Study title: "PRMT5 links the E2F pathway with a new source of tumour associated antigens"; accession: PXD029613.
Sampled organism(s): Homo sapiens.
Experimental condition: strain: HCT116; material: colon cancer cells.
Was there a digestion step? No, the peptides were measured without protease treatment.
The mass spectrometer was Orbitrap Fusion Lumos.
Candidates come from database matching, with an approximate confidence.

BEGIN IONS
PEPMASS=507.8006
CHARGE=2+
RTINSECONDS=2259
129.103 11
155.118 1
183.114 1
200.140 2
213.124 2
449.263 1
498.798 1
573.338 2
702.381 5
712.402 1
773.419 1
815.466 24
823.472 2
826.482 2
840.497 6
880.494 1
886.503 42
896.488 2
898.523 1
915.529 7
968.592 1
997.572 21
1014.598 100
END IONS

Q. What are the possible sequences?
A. KALERLEGV
How sure: almost certain, 99%

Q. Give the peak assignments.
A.
183.114,b2-NH3
200.140,b2
213.124,b4-NH3 2+
449.263,b8 2+
498.798,p-H2O 2+
573.338,y5
702.381,y6
815.466,y7
823.472,b7-NH3
840.497,b7
880.494,b8-NH3
886.503,y8
1014.598,p

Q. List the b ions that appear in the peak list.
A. b2, b7 and b8.

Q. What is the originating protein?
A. Cytoplasmic dynein 1 heavy chain 1 (DYNC1H1, Q14204), residues 2239 to 2247.

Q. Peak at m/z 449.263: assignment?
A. m/z 449.263, ion b8 2+, the first 8 residues (KALERLEG), charge 2+.